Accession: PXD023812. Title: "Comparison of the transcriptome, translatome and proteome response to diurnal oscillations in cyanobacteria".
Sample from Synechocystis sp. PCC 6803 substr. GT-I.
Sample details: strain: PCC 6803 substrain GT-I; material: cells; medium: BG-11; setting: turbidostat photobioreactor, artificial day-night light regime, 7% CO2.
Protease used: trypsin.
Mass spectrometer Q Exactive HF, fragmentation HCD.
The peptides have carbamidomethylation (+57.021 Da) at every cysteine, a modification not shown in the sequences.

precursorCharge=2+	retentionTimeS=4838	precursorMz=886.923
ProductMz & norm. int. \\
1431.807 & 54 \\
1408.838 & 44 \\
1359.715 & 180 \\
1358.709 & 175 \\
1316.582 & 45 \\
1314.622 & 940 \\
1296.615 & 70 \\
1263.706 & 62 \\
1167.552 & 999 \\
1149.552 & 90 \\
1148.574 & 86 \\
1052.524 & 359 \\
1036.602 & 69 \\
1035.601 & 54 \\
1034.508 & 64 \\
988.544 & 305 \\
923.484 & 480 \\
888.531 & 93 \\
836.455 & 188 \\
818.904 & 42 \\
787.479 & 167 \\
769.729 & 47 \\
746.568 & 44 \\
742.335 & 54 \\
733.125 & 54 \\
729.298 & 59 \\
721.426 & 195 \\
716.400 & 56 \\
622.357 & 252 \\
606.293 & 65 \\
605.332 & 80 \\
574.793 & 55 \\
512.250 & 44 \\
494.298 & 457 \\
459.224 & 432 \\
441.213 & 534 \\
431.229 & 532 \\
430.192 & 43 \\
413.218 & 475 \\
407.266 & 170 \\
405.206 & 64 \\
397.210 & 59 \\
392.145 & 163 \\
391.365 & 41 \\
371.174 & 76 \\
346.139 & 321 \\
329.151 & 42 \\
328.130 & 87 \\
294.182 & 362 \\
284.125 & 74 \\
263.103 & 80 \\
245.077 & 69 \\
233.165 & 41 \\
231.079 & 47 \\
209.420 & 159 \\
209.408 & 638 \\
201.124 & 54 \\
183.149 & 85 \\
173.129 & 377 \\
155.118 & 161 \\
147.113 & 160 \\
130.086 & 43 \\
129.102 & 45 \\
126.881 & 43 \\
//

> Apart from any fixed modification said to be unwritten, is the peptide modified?
Yes, the following: cyclisation to pyroglutamate on the N-terminus.

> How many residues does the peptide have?
Its length is 15 residues.

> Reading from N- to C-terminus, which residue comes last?
K (lysine).

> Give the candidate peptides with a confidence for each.
[Gln->pyro-Glu]-QFSIFDESDVQSLFK, probability 99%

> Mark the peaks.
129.10: y(1)-H2O
130.09: y(1)-NH3
147.11: y(1)
173.13: int SI-CO
201.12: int SI
245.08: int DE
263.10: int FD
294.18: y(2)
328.13: b(3)-H2O
346.14: b(3)
392.15: int FDE
407.27: y(3)
430.19: int SDVQ
431.23: a(4)
441.21: b(4)-H2O
459.22: b(4)
494.30: y(4)
605.33: y(5)-NH3
606.29: b(5)
622.36: y(5)
721.43: y(6)
836.46: y(7)
923.48: y(8)
1034.51: y(9)-H2O
1052.52: y(9)
1149.55: y(10)-H2O
1167.55: y(10)
1296.62: y(11)-H2O
1314.62: y(11)

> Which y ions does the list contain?
y1, y2, y3, y4, y5, y6, y7, y8, y9, y10 and y11.